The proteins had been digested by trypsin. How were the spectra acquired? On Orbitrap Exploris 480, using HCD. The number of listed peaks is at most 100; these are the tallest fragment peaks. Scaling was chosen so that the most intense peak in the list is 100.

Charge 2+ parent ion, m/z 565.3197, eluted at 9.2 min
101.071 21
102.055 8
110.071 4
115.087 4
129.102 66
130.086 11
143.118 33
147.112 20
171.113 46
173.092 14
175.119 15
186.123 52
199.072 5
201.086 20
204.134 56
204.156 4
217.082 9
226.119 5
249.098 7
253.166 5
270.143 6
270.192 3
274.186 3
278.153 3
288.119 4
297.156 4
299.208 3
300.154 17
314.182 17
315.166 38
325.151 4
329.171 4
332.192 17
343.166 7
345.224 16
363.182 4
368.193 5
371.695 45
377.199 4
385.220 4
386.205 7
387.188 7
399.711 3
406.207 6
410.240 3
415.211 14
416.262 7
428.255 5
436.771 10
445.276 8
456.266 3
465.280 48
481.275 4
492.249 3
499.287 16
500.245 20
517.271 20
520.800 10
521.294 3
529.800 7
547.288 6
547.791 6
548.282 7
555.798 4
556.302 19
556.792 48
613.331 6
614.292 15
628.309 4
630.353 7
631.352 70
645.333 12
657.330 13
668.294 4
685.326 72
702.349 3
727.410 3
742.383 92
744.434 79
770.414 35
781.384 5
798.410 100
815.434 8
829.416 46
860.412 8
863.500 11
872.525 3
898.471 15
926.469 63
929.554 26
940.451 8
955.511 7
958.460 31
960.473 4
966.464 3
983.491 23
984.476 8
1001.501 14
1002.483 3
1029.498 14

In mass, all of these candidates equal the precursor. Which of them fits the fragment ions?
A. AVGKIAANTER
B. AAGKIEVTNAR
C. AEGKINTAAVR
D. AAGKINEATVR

C; AEGKINTAAVR. Per candidate, the matched b and y ions number 4 for A, 3 for B, 16 for C and 4 for D.

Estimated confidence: 0.99
Annotation:
- y(7), 744.434
- y(6), 631.352
- y(9)^2, 465.280
- int(EGK), 315.166
- y(9), 929.554
- b(2), 201.086
- b(5), 499.287
- y(3), 345.224
- y(1), 175.119
- a(2), 173.092
- y(8)^2, 436.771
- y(10)-H2O^2, 520.800
- E immonium, 102.055
- y(4), 416.262
- b(4), 386.205
- y(10)^2, 529.800
- b(10), 955.511
- b(6), 613.331
- y(8)-NH3^2, 428.255
- b(4)-H2O, 368.193
- int(EGK-H2O), 297.156
- b(5)-H2O, 481.275
- y(8), 872.525
- y(10)-NH3^2, 521.294
- int(GKI), 299.208
- y(7)-NH3, 727.410
- y(2), 274.186
Looks chimeric with: VAESPQGDAVR, charge 2, m/z 564.79; its peaks: b(2) 171.113, b(3) 300.154, b(4) 387.188, y(5) 517.271, y(6) 645.333, y(7) 742.383, y(8) 829.416, y(9) 958.460, y(10) 1029.498